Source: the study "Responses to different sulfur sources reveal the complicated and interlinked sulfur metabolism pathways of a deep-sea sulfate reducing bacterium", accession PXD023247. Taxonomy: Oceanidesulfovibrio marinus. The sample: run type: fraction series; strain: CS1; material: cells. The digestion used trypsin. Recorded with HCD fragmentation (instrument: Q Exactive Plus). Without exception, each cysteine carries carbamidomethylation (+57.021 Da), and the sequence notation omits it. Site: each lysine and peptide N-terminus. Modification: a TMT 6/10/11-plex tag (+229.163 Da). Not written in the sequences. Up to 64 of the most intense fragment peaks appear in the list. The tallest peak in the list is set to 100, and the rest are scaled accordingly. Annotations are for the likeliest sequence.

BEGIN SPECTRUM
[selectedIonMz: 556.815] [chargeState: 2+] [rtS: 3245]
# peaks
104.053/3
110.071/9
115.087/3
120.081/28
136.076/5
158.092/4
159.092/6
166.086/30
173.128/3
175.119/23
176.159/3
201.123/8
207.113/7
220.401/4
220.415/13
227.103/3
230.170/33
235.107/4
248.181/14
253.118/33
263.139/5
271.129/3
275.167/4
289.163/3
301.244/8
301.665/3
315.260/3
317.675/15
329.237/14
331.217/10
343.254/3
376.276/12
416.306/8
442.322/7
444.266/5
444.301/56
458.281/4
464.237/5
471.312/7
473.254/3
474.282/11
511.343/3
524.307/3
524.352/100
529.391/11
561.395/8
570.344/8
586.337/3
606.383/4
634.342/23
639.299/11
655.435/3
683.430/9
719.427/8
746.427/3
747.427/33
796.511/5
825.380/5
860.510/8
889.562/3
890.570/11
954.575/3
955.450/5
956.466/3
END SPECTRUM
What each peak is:
- 166.09: y1
- 253.12: y2
- 464.24: b2
- 634.34: b4
- 747.43: b5
- 860.51: b6
- 235.11: y2-18
- 570.34: b4-64
- 683.43: b5-64
- 796.51: b6-64
- 719.43: a5
- 104.05: imm M
- 120.08: imm F
- 230.17: whole tag
Assignment: SM[+15.9949]LGIISF
Probability correct: 99%
Alternatives: n/a
Chemical formula: C48[13C]4H86N9[15N]O14S
Calculated mass: 1111.6150 Da
Bonds covered: 5 of 7
Observed mass: 1111.615 Da